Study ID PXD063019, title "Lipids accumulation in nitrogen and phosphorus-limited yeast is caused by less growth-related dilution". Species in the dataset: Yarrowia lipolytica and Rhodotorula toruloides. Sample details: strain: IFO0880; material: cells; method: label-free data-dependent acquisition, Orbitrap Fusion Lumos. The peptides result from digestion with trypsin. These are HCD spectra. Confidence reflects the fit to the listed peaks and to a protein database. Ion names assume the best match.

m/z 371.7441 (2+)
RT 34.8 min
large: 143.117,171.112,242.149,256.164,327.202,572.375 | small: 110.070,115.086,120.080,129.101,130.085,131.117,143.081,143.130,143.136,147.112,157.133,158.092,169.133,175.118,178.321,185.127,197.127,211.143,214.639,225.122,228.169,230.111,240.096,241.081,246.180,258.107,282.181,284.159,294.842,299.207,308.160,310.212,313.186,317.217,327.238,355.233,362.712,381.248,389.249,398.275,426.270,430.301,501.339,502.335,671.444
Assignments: 147.11 is y1 +K | 246.18 is y2 +V | 317.22 is y3 +A | 430.30 is y4 +L | 501.34 is y5 +A | 572.38 is y6 +A | 671.44 is y7 +V | 171.11 is b2 +AV | 242.15 is b3 +A | 313.19 is b4 +A | 426.27 is b5 +L | 129.10 is y1-H2O | 130.09 is y1-NH3 | 228.17 is y2-H2O | 299.21 is y3-H2O | 143.12 is a2 | 398.28 is a5 | 115.09 is int(AA-CO) | 143.08 is int(AA) | 157.13 is int(AL-CO) | 185.13 is int(AL) | 256.16 is int(AAL) | 327.20 is int(AALA) | 355.23 is int(VAAL)
Peptide call: AVAALAVK
Confidence in the match: confident
Alternative assignments: none
PTMs: none; Molecular formula: C34H63N9O9; Calculated monoisotopic mass: 741.4749 Da; Matched intensity: 85%; Backbone bonds with an ion: 7 of 7; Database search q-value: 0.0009; Stretches of unproven order: none